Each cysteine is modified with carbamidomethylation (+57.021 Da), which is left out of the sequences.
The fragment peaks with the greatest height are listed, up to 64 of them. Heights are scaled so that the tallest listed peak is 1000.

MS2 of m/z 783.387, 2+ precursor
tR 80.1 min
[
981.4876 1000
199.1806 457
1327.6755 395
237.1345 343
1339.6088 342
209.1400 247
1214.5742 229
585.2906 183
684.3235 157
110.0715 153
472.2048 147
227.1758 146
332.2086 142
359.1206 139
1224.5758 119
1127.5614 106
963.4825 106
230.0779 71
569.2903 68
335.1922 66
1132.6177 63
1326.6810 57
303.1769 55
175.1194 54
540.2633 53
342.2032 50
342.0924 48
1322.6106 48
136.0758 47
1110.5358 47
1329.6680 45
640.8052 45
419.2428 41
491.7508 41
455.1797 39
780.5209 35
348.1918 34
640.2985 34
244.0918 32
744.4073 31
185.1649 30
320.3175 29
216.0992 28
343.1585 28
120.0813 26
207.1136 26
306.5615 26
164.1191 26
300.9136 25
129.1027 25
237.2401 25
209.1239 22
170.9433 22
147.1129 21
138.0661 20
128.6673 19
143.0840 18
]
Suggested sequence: IIDNEPSIDSFSTK
Certainty: firm, 99%
Modifications: none
Molecular formula: C68H108N16O26
Cleavages seen: 8 of 13
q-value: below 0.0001
Species: Mus musculus
Neutral mass: 1564.759 Da
Order taken from the database: P6-I8, S10-F11, S12-T13
Peak labels: 147.1129 y1, 335.1922 y3, 569.2903 y5, 684.3235 y6, 981.4876 y9, 1110.5358 y10, 1224.5758 y11, 1339.6088 y12, 227.1758 b2, 342.2032 b3, 585.2906 b5, 129.1027 y1-H2O, 963.4825 y9-H2O, 1214.5742 b11-NH3, 199.1806 a2, 216.0992 int(NE-CO), 230.0779 int(DN), 244.0918 int(NE), 359.1206 int(DNE), 472.2048 int(IDNE), 120.0813 imm. F

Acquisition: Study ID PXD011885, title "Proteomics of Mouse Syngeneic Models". Sampled organism(s): Mus musculus. Protein digestion was performed with trypsin. Measured on Q Exactive (HCD).